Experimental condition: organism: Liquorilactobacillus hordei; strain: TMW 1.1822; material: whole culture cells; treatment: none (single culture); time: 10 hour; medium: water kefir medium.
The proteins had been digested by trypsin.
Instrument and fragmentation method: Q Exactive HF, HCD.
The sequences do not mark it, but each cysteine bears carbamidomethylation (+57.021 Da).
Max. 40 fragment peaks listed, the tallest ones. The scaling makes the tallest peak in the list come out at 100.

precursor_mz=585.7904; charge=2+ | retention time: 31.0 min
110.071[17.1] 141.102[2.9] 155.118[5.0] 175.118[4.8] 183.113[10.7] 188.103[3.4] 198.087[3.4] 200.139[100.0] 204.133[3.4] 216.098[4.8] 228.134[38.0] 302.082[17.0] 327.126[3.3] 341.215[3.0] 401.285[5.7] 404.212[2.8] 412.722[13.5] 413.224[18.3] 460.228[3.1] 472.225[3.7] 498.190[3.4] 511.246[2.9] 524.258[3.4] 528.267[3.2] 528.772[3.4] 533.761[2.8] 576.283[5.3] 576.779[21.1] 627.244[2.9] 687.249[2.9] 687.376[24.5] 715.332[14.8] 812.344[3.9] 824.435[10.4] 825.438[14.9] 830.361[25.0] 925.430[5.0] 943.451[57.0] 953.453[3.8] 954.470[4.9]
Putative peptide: NIIDSSHAEGK (high, 99%)
Modifications: none
Molecular formula: C48H79N15O19
Mass error: -1.2 ppm
Intensity explained: 62%
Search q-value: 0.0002
Protein: Phosphoenolpyruvate-protein phosphotransferase (BSQ49_08745, A0A3Q8CYZ1)
Residues: 489-499
Taxon: Liquorilactobacillus hordei
Precursor neutral mass: 1169.566 Da
Explained peaks: immonium H (110.071) | a2 (200.139) | y2 (204.133) | b2 (228.134) | b3 (341.215) | y4 (404.212) | y9++ (472.225) | y10++ (528.772) | precursor-H2O++ (576.779) | y7 (715.332) | y8-H2O (812.344) | y8 (830.361) | y9-H2O (925.430) | y9 (943.451)